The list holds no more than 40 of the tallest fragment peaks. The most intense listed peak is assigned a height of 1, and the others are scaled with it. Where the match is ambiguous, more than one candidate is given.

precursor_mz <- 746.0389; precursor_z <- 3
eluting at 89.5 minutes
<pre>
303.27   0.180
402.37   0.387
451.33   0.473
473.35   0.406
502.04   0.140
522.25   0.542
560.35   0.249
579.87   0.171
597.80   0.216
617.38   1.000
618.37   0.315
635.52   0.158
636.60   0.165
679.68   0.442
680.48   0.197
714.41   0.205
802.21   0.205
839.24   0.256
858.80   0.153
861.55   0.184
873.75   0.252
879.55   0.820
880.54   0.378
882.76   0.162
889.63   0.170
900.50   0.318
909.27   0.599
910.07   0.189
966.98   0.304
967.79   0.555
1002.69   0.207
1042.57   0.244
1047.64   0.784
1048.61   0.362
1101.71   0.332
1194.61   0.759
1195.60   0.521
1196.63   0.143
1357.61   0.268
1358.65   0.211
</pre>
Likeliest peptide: [iTRAQ8plex]-FLDYGFFYFDGSAVQR
Confidence: almost certain
Could also be: none
Mods: an iTRAQ 8-plex tag on the N-terminus
Chemical formula: C101[13C]7H146N23[15N]O28
Error: +0.2 ppm
Bonds covered: 9 of 15
Explained peaks:
  303.27 y2
  402.37 y3
  473.35 y4
  522.25 y9²⁺
  560.35 y5
  617.38 y6
  618.37 y6+i
  679.68 b8²⁺
  714.41 y7-H2O
  839.24 b11²⁺
  873.75 b12-H2O²⁺
  879.55 y8
  880.54 y8+i
  882.76 b12²⁺
  900.50 b5
  909.27 b13-H2O²⁺
  967.79 b14²⁺
  1042.57 y9
  1047.64 b6
  1048.61 b6+i
  1194.61 b7
  1195.60 b7+i
  1357.61 b8
  1358.65 b8+i

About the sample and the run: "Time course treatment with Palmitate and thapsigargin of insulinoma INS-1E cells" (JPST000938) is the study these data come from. The origin of the sample is Rattus rattus. Recorded for this sample: material: INS-1E insulinoma cells; strain: INS-1E. The digesting enzyme was trypsin. Spectra from LTQ Orbitrap Velos, fragmentation method CID. Fragment m/z values are accurate only to about 0.5.